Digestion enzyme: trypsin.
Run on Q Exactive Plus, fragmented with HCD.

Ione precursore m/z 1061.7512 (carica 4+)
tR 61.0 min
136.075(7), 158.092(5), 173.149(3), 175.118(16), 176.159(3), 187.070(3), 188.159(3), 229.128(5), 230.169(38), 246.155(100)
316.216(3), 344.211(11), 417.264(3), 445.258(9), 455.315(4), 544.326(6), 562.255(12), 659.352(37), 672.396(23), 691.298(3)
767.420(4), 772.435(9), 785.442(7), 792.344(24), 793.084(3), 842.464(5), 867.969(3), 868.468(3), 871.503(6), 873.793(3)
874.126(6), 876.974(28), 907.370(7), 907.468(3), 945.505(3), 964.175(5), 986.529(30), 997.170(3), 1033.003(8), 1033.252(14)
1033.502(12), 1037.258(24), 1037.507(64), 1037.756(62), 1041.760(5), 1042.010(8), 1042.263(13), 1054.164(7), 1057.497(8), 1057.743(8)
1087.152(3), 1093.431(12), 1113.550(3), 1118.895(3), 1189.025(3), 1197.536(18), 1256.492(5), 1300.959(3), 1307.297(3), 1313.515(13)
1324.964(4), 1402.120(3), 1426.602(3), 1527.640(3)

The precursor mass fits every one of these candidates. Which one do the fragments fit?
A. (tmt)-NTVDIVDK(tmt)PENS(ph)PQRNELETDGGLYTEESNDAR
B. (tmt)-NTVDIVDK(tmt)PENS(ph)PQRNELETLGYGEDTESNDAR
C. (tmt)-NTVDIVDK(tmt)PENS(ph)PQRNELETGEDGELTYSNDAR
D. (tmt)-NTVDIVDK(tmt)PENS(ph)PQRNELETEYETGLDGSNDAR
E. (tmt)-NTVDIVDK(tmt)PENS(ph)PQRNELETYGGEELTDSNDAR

B, peptide (tmt)-NTVDIVDK(tmt)PENS(ph)PQRNELETLGYGEDTESNDAR. Matching b and y ions: 18 for A, 22 for B, 17 for C, 18 for D and 17 for E.

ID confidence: very strong, 98%
Interpreted peaks: {"y1": 175.118, "y2": 246.155, "y5": 562.255, "y6": 691.298, "y7": 792.344, "y8": 907.370, "y10": 1093.431, "y11": 1256.492, "y12": 1313.515, "y13": 1426.602, "y14": 1527.640, "y21++": 1197.536, "b1": 344.211, "b2": 445.258, "b3": 544.326, "b4": 659.352, "b5": 772.435, "b6": 871.503, "b7": 986.529, "b8++": 672.396, "b10++": 785.442, "b11++": 842.464, "y1-NH3": 158.092, "y2-NH3": 229.128, "y21-NH3++": 1189.025, "y25-H3PO4++": 1402.120, "b12-H3PO4++": 876.974, "a1": 316.216, "a2": 417.264, "prec-H3PO4++++": 1037.258, "prec-NH3++++": 1057.497, "internal GE": 187.070, "internal K(tmt)P": 455.315, "imm Y": 136.075, "intact tag": 230.169, "prec-H3PO4++++ isotope": 1037.507, "prec-H3PO4++++ 2nd isotope": 1037.756, "prec-NH3++++ isotope": 1057.743}